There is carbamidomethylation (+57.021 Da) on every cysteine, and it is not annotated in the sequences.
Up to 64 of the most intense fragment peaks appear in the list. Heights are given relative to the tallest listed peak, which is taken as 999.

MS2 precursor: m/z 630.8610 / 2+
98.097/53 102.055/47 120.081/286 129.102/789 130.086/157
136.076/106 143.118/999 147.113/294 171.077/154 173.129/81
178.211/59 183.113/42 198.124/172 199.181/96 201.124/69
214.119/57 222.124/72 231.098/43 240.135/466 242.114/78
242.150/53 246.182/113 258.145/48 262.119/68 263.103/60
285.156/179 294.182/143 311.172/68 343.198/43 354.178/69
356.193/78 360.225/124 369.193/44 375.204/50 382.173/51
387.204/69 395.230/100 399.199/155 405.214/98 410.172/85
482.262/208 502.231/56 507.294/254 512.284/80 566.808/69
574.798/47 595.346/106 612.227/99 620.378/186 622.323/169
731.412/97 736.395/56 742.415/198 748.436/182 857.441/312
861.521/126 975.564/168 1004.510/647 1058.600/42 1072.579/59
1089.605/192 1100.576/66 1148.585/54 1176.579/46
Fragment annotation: none made
Match: unidentified
Observed mass: 1259.707 Da

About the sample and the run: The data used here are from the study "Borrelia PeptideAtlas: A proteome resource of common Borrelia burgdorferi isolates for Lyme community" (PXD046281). The sample was obtained from Borreliella burgdorferi. Conditions of this sample: run type: fraction series; strain: B31-5A4; extract: total proteome, high pH reversed-phase fractionation; fraction: fraction 12.